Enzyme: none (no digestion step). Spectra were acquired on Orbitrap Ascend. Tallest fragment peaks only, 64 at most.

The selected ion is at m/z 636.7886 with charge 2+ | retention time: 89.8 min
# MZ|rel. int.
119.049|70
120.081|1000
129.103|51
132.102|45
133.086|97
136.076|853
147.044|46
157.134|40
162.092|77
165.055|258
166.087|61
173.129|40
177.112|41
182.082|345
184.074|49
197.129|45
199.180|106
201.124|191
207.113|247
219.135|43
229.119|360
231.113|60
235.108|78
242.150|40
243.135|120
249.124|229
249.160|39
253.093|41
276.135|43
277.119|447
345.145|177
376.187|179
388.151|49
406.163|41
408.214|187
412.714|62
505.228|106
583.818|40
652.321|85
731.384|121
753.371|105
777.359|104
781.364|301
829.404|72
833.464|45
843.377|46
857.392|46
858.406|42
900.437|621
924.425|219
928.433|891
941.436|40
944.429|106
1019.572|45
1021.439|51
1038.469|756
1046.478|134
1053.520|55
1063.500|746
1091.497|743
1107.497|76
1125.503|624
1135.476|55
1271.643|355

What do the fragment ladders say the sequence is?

A precursor at m/z 636.7886 with charge 2+ means a neutral mass of 1271.563 Da.

The y series is read from the C-terminus and starts from water plus a proton (19.018):
y1 182.082: +163.064 = Y
y2 345.145: +163.063 = Y
y? 777.359: +432.214 = a gap that this step does not resolve
y? 924.425: +147.066 = F
y? 1038.469: +114.044 = N
y? 1125.503: +87.034 = S
From the last y ion up to MH+: 147.07 = F

b ladder, starting at 1.007 for a proton, read from the N-terminus:
b2 235.108: +234.101 = possibly A + Y, or F + S, or H + P
b? 652.321: +417.213 = a gap that this step does not resolve
b? 781.364: +129.043 = E
b? 928.433: +147.069 = F
b? 1091.497: +163.064 = Y
Delta mass, final b ion to full peptide (MH+ minus water): 163.06 = Y

Given the precursor mass, the b ion at 652.321 and the y ion at 777.359 break bonds that are 156.10 apart: R

Peptide match FSNFREFYY; calc. mass 1271.561 Da.

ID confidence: very strong
Peak labels:
182.082: y1+ +Y
345.145: y2+ +Y
777.359: y5+ +REF
924.425: y6+ +F
1038.469: y7+ +N
1125.503: y8+ +S
235.108: b2+ +FS
652.321: b5+ +NFR
781.364: b6+ +E
928.433: b7+ +F
1091.497: b8+ +Y
1021.439: y7-NH3+
1107.497: y8-H2O+
207.113: a2+
753.371: a6+
900.437: a7+
1063.500: a8+
249.124: internal EF-CO
277.119: internal EF
120.081: immonium F
136.076: immonium Y